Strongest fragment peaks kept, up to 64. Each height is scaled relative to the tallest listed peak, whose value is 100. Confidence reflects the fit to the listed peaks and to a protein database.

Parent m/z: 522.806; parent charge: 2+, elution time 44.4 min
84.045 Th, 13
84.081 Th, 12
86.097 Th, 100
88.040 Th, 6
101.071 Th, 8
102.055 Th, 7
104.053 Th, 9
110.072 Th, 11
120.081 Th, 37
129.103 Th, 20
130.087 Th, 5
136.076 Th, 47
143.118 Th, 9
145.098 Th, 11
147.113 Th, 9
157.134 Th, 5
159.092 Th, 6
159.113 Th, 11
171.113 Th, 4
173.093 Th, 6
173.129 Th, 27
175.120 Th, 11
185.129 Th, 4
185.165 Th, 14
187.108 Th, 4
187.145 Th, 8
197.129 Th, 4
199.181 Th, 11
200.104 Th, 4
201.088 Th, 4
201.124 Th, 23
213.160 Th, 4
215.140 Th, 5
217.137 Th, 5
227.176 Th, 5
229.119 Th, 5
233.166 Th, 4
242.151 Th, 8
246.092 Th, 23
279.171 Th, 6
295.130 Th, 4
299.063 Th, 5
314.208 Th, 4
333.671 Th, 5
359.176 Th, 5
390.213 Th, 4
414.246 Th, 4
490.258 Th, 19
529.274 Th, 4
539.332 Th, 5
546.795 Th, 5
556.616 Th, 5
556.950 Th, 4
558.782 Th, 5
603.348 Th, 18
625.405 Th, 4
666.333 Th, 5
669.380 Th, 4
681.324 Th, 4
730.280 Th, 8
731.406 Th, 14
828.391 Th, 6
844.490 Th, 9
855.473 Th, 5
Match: SLLQLTVDR (confidence 98%)
PTMs: none | Calculated monoisotopic mass: 1043.5975 Da | Share of listed intensity explained: 35% | Cleavages seen: 4 of 8 | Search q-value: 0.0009 | Measured neutral mass: 1043.597 Da | Order not shown by the fragments: S1-L2, L5-D8
Fragment matches:
175.12,y1+
603.35,y5+
731.41,y6+
844.49,y7+
201.12,b2+
314.21,b3+
173.13,a2+
84.05,Imm-Q-NH3
86.10,Imm-L/I
88.04,Imm-D
101.07,Imm-Q

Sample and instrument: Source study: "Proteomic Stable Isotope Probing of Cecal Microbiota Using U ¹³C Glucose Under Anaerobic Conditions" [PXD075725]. The sample: organism: mouse cecal microbiota; treatment: 100% U-13C glucose labelling; medium: deoxygenated M9 medium with 0.3 g/L sodium thioglycolate; setting: anaerobic incubation. The peptides come from proteins digested with trypsin. Peptides were fragmented with HCD and the spectra were recorded on Orbitrap Fusion Lumos.